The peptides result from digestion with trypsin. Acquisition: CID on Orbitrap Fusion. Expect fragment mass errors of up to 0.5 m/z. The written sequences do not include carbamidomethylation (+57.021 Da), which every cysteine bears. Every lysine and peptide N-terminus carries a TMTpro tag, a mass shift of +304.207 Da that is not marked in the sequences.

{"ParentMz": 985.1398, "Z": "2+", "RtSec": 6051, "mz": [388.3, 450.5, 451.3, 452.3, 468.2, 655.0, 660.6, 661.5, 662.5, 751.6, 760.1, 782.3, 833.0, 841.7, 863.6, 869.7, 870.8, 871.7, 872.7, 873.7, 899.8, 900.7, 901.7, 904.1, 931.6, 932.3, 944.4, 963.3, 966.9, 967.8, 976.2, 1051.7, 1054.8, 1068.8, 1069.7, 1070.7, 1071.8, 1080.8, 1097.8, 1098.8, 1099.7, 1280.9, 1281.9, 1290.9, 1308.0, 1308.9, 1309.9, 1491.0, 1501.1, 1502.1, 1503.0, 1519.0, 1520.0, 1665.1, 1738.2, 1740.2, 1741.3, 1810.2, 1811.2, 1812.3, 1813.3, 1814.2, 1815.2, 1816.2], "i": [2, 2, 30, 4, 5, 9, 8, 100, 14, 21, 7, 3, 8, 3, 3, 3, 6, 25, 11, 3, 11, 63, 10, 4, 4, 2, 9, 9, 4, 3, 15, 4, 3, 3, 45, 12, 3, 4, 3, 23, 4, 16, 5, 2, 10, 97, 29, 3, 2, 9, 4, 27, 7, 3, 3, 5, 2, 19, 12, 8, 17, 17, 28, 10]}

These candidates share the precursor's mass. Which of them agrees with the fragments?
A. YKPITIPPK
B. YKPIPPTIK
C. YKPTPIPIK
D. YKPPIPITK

C - YKPTPIPIK. b and y ions with a match: 9 for A, 8 for B, 13 for C and 8 for D.

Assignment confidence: probable
Interpreted peaks:
451.3  y1
452.3  y1 isotope
468.2  b1
655.0  b6^2
661.5  y3
662.5  y3 isotope
760.1  b8^2
871.7  y5
900.7  b2
901.7  b2 isotope
976.2  p-18^2
1051.7  y7-18
1069.7  y7
1070.7  y7 isotope
1080.8  b4-18
1098.8  b4
1099.7  b4 isotope
1280.9  a6
1290.9  b6-18
1308.9  b6
1309.9  b6 isotope
1491.0  a8
1501.1  b8-18
1502.1  y8
1503.0  y8 isotope
1519.0  b8
1520.0  b8 isotope